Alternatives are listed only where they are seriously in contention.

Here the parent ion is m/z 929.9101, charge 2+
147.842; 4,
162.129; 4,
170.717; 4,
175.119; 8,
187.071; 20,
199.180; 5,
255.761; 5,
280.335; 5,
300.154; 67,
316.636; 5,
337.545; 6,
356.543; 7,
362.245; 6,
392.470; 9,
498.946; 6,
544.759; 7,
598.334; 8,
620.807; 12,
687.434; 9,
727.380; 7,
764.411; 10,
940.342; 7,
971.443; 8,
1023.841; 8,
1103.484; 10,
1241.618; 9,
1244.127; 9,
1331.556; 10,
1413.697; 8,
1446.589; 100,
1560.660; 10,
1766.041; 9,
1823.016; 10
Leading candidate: GEIIDNDMEDEFYLR (99%)
Modified residues: none; Cleavages seen: 8 of 14; Protein: Beta-catenin-like protein 1 (Ctnnbl1, Q9CWL8); Precursor neutral mass: 1857.806 Da; Order not fixed by the main ion series: G1-E2, N6-M8, E9-D10, F12-L14
Peaks accounted for: 175.12 is y1 +R; 598.33 is y4 +FYL; 727.38 is y5 +E; 971.44 is y7 +ED; 1331.56 is y10 +NDM; 1446.59 is y11 +D; 187.07 is b2 +GE; 300.15 is b3 +I

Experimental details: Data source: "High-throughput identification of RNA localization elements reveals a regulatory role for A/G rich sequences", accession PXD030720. Sampled organism(s): Mus musculus. Sample conditions: material: RNA pull-down eluate from differentiated neuronal cell lysate; extract: desthiobiotinylated RNA affinity purification. Digested with trypsin. Tandem mass spectra were obtained on Q Exactive HF. Multiply charged fragments may be listed at their singly charged m/z, since the data were charge-deconvoluted.